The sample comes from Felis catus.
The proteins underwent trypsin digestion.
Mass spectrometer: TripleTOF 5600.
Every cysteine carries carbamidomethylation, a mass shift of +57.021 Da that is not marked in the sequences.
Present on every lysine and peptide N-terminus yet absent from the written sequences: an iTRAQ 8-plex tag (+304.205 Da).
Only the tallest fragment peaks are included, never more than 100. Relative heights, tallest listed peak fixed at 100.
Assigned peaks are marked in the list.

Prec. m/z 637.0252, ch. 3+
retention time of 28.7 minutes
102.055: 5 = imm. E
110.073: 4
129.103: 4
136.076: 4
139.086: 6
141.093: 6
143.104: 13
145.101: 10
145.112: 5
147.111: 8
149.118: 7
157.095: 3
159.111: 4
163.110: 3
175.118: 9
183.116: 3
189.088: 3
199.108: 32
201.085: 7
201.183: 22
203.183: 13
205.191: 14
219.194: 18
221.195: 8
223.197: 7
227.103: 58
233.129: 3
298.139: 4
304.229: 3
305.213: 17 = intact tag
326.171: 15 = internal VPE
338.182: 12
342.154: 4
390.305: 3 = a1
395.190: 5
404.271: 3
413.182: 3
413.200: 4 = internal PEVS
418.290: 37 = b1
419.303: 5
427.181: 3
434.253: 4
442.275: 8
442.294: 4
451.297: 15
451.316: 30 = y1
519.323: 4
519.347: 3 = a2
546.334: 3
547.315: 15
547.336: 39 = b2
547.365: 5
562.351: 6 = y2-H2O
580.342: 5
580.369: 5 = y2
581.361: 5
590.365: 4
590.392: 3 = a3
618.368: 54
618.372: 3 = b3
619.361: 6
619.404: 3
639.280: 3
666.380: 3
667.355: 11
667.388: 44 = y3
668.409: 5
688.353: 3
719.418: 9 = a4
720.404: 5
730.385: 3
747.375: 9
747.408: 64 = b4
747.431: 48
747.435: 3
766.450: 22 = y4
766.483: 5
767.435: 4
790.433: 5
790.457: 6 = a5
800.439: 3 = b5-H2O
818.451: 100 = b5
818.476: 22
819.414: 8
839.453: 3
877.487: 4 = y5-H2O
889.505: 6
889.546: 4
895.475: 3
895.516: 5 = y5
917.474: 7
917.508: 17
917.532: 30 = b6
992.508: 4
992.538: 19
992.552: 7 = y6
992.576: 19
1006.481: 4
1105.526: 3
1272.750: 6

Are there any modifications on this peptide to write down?
No modifications to list.

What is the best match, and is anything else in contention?
LEAEAVPEVSEK, 99%

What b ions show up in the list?
b1, b2, b3, b4, b5 and b6.

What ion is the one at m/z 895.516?
The m/z 895.516 peak is y5, meaning the last 5 residues (EVSEK), charge 1+.

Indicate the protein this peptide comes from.
Thioredoxin domain-containing protein (GLRX3, A0ABI7X5S0), residues 67 to 78.